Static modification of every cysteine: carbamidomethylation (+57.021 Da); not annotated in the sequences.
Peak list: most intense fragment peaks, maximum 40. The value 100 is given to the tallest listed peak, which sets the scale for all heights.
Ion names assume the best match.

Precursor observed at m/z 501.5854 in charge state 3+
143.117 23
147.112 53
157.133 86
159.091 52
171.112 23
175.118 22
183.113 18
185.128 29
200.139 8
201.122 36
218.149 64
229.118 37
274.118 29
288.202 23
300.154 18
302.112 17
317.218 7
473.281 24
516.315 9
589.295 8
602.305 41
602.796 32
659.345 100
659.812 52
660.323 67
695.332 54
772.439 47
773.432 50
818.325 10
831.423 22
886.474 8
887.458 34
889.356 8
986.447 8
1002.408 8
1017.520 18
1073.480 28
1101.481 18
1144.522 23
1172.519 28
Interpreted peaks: y1 +K 147.112, y2 +A 218.149, y3 +V 317.218, y8 886.474, y9 +M 1017.520, y10++ +W 602.305, y11++ +D 659.812, y12++ +A 695.332, b2 +LA 185.128, b3 +D 300.154, y2-H2O 200.139, y2-NH3 201.122, a2 157.133, internal VA-CO 143.117, internal VA 171.112, internal DW-CO 274.118, internal DW 302.112, W immonium 159.091
Best match: LADWMDRNPSVAK (prob. 0.95)
Molecular formula: C65H103N19O20S; Precursor error: -0.3 ppm; Bond coverage: 8 of 12; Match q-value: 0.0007; Measured neutral mass: 1501.734 Da; Order taken from the database: D6-S10

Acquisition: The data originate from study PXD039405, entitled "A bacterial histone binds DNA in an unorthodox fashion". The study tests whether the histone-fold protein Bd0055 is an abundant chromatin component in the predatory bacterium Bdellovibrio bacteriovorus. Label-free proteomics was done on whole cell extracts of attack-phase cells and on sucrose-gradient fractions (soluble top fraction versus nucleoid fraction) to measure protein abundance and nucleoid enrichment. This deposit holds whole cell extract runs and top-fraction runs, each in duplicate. enzyme=trypsin. The fragments were produced by HCD.